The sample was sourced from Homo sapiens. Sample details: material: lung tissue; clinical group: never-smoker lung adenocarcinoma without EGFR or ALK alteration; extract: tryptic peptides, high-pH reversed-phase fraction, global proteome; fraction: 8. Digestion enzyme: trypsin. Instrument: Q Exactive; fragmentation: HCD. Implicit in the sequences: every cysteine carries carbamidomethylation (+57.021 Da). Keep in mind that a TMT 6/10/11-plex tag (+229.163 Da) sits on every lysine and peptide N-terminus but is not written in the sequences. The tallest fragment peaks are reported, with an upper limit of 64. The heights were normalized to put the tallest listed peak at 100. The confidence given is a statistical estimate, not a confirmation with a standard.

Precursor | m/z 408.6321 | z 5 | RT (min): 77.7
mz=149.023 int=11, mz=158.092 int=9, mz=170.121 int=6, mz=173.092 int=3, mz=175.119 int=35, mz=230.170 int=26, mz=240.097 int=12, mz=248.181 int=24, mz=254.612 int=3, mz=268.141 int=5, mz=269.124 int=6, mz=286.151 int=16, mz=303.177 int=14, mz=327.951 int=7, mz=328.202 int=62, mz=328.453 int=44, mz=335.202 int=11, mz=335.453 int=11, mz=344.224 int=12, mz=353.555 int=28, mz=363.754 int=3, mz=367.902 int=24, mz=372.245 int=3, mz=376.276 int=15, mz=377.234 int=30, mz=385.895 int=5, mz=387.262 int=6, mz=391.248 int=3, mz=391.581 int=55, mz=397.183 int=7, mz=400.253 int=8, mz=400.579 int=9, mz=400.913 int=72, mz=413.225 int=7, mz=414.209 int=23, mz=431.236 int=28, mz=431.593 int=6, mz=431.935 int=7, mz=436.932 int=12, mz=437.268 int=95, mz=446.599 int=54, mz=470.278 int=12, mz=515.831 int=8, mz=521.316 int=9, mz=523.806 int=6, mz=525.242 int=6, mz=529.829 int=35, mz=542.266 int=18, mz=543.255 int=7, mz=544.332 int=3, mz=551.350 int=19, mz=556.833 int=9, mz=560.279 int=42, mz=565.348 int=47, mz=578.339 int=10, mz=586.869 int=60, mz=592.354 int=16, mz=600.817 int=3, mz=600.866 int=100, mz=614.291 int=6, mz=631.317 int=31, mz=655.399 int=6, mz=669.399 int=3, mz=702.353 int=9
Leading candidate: RKWEAAHAAEQQR (confident)
Molecular formula: C83[13C]8H145N27[15N]2O24; Monoisotopic mass: 2038.1226 Da; Intensity explained: 54%; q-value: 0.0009; Protein's organism: Homo sapiens; Order taken from the database: R1-E4
Matched peaks: 600.87 b6^2 | 400.91 b6^3 | 446.60 b7^3 | 565.35 b5^2 | 560.28 y4 | 529.83 b4^2 | 175.12 y1 | 631.32 y5 | 377.23 b5^3 | 431.24 y3 | 353.56 b4^3 | 230.17 cleaved tag | 414.21 y3-NH3 | 542.27 y4-H2O | 286.15 y2-NH3 | 592.35 b6-NH3^2 | 303.18 y2 | 470.28 b8^3 | 158.09 y1-NH3 | 702.35 y6 | 521.32 b4-NH3^2 | 556.83 b5-NH3^2 | 413.23 y3-H2O | 543.26 y4-NH3 | 614.29 y5-NH3 | 669.40 b7^2 | 363.75 b2-NH3^2